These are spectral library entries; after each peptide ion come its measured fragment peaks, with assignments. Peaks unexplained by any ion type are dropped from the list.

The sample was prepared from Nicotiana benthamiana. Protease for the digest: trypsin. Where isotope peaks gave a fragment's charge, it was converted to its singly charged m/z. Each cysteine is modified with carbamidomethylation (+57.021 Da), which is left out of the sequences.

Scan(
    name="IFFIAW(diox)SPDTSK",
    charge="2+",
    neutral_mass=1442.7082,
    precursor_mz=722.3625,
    msms=[(120.081, 9824, "immonium F"), (129.102, 1233, "y1-H2O"), (130.086, 593, "y1-NH3"), (147.113, 1384, "y1"), (157.097, 378, "internal-SP-CO"), (159.091, 285, "immonium W"), (185.092, 544, "internal-SP"), (185.128, 495, "internal-IA"), (233.165, 10000, "a2"), (234.144, 524, "y2"), (261.160, 9507, "b2"), (267.149, 1403, "internal-FF-CO"), (295.144, 1593, "internal-FF"), (332.196, 572, "internal-FIA"), (335.192, 816, "y3"), (408.228, 3574, "b3"), (529.261, 327, "y5-H2O"), (547.272, 3870, "y5"), (616.293, 294, "y6-H2O"), (634.304, 2184, "y6"), (835.344, 1493, "y7-NH3"), (852.373, 2141, "y7"), (923.411, 9185, "y8"), (1036.494, 3838, "y9"), (1183.562, 5083, "y10"), (1330.633, 374, "y11")]
)
Est. probability: 0.90